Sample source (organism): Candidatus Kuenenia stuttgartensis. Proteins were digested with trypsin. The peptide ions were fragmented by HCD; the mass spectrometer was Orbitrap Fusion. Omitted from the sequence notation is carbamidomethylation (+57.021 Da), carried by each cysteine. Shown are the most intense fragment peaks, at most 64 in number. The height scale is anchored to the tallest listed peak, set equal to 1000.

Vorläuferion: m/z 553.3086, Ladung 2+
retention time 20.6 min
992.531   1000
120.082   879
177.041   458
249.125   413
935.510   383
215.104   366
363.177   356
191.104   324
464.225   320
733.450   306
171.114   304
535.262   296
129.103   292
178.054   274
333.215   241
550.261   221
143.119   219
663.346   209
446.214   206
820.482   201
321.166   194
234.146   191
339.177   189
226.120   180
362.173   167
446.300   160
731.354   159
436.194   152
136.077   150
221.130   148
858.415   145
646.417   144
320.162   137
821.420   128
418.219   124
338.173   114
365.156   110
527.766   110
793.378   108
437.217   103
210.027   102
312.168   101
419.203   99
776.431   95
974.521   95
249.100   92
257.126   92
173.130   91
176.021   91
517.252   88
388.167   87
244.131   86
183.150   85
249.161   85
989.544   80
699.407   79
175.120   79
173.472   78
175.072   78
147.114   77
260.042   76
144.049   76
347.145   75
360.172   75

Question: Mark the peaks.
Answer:
- y1, 147.114
- y2, 234.146
- y3, 333.215
- y4, 446.300
- y6, 646.417
- y7, 733.450
- y8, 820.482
- y9, 935.510
- y10, 992.531
- b2, 171.114
- y1-H2O, 129.103
- y10-H2O, 974.521
- a2, 143.119

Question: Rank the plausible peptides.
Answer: LGN(deam)SSSLIVSK [99%]